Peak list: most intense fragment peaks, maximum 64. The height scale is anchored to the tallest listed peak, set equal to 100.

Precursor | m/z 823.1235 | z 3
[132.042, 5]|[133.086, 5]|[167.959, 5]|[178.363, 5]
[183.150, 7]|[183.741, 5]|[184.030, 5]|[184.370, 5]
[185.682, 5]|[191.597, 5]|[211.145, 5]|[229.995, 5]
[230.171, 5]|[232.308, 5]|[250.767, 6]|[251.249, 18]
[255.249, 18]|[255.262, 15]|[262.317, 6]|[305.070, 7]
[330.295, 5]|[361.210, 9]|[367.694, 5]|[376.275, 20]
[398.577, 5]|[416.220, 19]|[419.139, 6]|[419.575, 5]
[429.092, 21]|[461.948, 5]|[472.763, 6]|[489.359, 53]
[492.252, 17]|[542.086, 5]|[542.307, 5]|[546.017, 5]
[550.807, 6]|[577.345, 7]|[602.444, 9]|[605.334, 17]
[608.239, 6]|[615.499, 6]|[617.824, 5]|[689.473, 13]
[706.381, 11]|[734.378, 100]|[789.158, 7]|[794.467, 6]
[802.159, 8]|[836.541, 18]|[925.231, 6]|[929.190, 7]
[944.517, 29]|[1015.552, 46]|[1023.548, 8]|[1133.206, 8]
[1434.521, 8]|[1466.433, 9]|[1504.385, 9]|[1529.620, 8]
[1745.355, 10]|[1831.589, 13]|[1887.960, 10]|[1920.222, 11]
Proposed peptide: [+229.1629]-MMLEPLAVSDSEVFSIIK[+229.1629] (0.99)
PTMs: a TMT 6/10/11-plex tag on the N-terminus and a TMT 6/10/11-plex tag on K18
Molecular formula: C106[13C]8H189N21[15N]2O32S2
Explained intensity: 51%
Bonds covered: 11 of 17
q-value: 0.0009
Neutral mass: 2466.349 Da
Fragment ions:
[132.042, 5] = ?|[133.086, 5] = ?|[167.959, 5] = ?|[178.363, 5] = ?
[183.150, 7] = int(PL-CO)|[183.741, 5] = ?|[184.030, 5] = ?|[184.370, 5] = ?
[185.682, 5] = ?|[191.597, 5] = ?|[211.145, 5] = int(PL)|[229.995, 5] = ?
[230.171, 5] = intact tag|[232.308, 5] = ?|[250.767, 6] = ?|[251.249, 18] = ?
[255.249, 18] = ?|[255.262, 15] = ?|[262.317, 6] = ?|[305.070, 7] = ?
[330.295, 5] = ?|[361.210, 9] = b1|[367.694, 5] = ?|[376.275, 20] = y1
[398.577, 5] = ?|[416.220, 19] = ?|[419.139, 6] = int(SDSE)|[419.575, 5] = ?
[429.092, 21] = ?|[461.948, 5] = ?|[472.763, 6] = ?|[489.359, 53] = y2
[492.252, 17] = b2|[542.086, 5] = ?|[542.307, 5] = ?|[546.017, 5] = ?
[550.807, 6] = ?|[577.345, 7] = a3|[602.444, 9] = y3|[605.334, 17] = b3
[608.239, 6] = ?|[615.499, 6] = ?|[617.824, 5] = ?|[689.473, 13] = y4
[706.381, 11] = a4|[734.378, 100] = b4|[789.158, 7] = ?|[794.467, 6] = ?
[802.159, 8] = ?|[836.541, 18] = y5|[925.231, 6] = ?|[929.190, 7] = ?
[944.517, 29] = b6|[1015.552, 46] = b7|[1023.548, 8] = ?|[1133.206, 8] = ?
[1434.521, 8] = ?|[1466.433, 9] = ?|[1504.385, 9] = ?|[1529.620, 8] = ?
[1745.355, 10] = ?|[1831.589, 13] = ?|[1887.960, 10] = ?|[1920.222, 11] = ?

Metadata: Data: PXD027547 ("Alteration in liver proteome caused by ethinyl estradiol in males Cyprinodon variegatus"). The sample comes from Cyprinodon variegatus. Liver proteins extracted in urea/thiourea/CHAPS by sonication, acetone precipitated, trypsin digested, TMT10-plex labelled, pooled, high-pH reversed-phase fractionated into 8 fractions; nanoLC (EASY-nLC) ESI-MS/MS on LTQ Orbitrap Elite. Sample details: run type: fraction series; material: liver; sex: male; TMT mix: 5 ethinyl estradiol 100 ng/L pools and 5 solvent control (DMSO) pools; time: 7 days exposure. The protease here was trypsin. The instrument in this experiment was LTQ Orbitrap Elite.